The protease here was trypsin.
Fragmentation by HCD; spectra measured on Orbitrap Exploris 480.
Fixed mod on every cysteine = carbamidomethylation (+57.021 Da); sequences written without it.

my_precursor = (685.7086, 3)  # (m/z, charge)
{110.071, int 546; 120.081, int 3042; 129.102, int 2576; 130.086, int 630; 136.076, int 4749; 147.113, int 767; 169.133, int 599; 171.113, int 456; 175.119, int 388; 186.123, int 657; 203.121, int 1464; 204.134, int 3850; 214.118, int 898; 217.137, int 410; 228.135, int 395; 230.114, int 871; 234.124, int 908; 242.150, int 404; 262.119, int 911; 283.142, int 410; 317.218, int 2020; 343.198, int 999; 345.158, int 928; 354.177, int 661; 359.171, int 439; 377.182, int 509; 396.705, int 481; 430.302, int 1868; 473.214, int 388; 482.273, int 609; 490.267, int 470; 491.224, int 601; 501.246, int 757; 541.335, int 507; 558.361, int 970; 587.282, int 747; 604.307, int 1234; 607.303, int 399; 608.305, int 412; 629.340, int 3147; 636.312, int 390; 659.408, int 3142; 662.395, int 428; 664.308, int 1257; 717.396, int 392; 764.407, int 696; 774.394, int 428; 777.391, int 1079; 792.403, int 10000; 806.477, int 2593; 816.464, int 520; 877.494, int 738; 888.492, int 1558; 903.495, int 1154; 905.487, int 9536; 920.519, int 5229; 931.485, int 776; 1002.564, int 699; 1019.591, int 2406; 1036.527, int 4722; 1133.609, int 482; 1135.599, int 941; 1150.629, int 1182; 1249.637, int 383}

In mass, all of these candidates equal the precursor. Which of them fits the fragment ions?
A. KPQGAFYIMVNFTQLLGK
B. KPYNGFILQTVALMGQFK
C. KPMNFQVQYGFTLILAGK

It's A: KPQGAFYIMVNFTQLLGK. Matched ions (b and y): 18 for A, 2 for B and 2 for C.

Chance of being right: 0.99
Assignments:
mz,ion
792.403,b7
905.487,b8
920.519,y8
136.076,imm. Y
1036.527,b9
204.134,y2
629.340,b6
659.408,y6
120.081,imm. F
806.477,y7
129.102,y1-H2O
1019.591,y9
317.218,y3
430.302,y4
664.308,internal PQGAFY
1150.629,y10
903.495,y8-NH3
343.198,internal TQL
558.361,y5
1135.599,b10
345.158,internal MVN
262.119,internal NF
234.124,internal NF-CO
214.118,internal VN
230.114,internal TQ
147.113,y1
501.246,internal PQGAF
877.494,a8
1002.564,y9-NH3
764.407,a7
354.177,internal PQGA
186.123,y2-H2O
130.086,y1-NH3
482.273,b5
491.224,internal NFTQ
377.182,internal FTQ
541.335,y5-NH3
1133.609,y10-NH3
396.705,b7^2+
490.267,internal FTQL
171.113,internal LG
359.171,internal FTQ-H2O
774.394,b7-H2O
283.142,internal PQG
242.150,internal QL
1249.637,b11